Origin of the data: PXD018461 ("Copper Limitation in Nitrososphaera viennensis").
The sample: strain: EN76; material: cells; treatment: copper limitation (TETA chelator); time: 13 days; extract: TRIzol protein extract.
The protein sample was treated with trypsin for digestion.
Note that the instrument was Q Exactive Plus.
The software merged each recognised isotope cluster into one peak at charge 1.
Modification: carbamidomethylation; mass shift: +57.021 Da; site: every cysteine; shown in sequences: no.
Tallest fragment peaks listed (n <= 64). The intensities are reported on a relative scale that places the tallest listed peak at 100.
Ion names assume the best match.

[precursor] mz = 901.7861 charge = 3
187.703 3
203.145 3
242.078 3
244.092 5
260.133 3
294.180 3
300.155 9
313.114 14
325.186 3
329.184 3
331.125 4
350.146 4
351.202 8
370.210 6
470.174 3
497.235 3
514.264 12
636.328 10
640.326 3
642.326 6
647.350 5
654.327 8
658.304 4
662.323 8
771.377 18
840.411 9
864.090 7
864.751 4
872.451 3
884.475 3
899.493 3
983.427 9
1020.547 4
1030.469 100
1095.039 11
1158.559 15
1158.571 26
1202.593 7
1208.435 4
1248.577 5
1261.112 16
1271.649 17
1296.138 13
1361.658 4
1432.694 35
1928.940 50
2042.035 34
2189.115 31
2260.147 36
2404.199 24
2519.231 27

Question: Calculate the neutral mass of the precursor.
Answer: Applying (m/z − 1.00728) × 3 yields 2702.336 Da.

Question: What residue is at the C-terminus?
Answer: K = lysine.

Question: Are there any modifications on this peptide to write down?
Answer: No.

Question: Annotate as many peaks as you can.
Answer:
244.092: internal ADG
294.180: y2
300.155: b3
331.125: internal ADGS
351.202: y3
497.235: b6-H2O
514.264: y4
636.328: y11²⁺
642.326: y5
662.323: b7
771.377: y6
840.411: y23³⁺
864.090: y24³⁺
1030.469: y9
1095.039: y19²⁺
1158.559: y10
1202.593: y22²⁺
1271.649: y11
1432.694: b14
1928.940: y17
2042.035: y18
2189.115: y19
2260.147: y20
2404.199: y22
2519.231: y23

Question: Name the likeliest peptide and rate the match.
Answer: IADGSAFLGEKLDDIKGAMEQYGFK
Match confidence: 99%
Other candidates: none close